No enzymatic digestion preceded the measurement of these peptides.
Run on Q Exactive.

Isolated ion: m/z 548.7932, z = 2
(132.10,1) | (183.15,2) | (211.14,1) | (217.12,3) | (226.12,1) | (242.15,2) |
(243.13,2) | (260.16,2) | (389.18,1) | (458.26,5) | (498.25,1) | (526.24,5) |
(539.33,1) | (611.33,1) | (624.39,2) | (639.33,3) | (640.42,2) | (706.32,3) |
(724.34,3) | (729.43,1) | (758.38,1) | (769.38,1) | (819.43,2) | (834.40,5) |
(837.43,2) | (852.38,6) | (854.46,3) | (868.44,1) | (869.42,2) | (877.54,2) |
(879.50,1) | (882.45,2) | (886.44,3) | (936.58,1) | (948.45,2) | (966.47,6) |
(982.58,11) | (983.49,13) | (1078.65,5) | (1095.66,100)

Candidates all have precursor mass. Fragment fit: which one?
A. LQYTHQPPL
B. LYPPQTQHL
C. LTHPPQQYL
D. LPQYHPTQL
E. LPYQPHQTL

LPQYHPTQL, candidate D. How many b and y ions match? 4 for A, 2 for B, 3 for C, 9 for D and 4 for E.

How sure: 99%
Fragment ions: 132.10 [y1]; 260.16 [y2]; 458.26 [y4]; 758.38 [y6]; 886.44 [y7]; 983.49 [y8]; 211.14 [b2]; 639.33 [b5]; 837.43 [b7]; 242.15 [y2-H2O]; 243.13 [y2-NH3]; 869.42 [y7-NH3]; 966.47 [y8-NH3]; 948.45 [b8-NH3]; 183.15 [a2]; 611.33 [a5]; 389.18 [int PQY]; 526.24 [int PQYH]; 724.34 [int PQYHPT]